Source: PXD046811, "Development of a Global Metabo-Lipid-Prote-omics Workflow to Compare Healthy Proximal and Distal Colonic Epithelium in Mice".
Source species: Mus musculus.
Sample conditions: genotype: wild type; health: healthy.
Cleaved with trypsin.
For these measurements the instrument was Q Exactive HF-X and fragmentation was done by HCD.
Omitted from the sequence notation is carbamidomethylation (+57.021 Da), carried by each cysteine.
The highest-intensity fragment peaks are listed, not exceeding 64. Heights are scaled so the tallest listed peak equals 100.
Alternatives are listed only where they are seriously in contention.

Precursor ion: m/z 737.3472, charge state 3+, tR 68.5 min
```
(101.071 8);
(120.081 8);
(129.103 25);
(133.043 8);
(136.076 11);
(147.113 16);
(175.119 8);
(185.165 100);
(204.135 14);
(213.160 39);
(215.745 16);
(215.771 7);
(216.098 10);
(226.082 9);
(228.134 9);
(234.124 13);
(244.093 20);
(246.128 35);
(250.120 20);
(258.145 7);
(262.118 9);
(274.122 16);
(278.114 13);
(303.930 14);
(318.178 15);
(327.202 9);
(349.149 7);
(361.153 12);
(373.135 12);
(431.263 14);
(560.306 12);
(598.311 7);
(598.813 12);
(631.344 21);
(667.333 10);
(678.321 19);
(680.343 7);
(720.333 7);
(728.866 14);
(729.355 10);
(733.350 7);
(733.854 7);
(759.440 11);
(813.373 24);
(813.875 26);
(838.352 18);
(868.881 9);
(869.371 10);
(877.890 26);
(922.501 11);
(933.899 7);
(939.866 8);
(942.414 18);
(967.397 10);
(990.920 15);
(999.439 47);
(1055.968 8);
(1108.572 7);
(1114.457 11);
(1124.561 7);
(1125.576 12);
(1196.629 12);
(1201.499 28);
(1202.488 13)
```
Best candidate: VLNEECDQNWYKAELNGK (confident, 99%)
PTMs: only the fixed ones
Mass error: +4.0 ppm
Intensity explained: 61%
Cleavages seen: 15 of 17
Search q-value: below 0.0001
Protein's organism: Mus musculus
Annotated peaks: a2 (185.165), y16²⁺ (999.439), b2 (213.160), y13²⁺ 13C (813.875), y14²⁺ (877.890), y1-H2O (129.103), y13²⁺ (813.373), y6 (631.344), internal NE (244.093), y15²⁺ (942.414), y1 (147.113), y3 (318.178), y16-NH3²⁺ (990.920), y2 (204.135), y4 (431.263), y5 (560.306), internal NEE (373.135), y8 (922.501), y7 (759.440), immonium Y (136.076), internal NE-CO (216.098), y14-NH3²⁺ (869.371), y11-NH3²⁺ (667.333), internal LN (228.134), y14-H2O²⁺ (868.881), b3 (327.202), internal NE-H2O (226.082), immonium Q (101.071), immonium C(cam) (133.043), y17²⁺ (1055.968), y15-NH3²⁺ (933.899), y9 (1108.572), y12²⁺ 13C (733.854), y12²⁺ (733.350)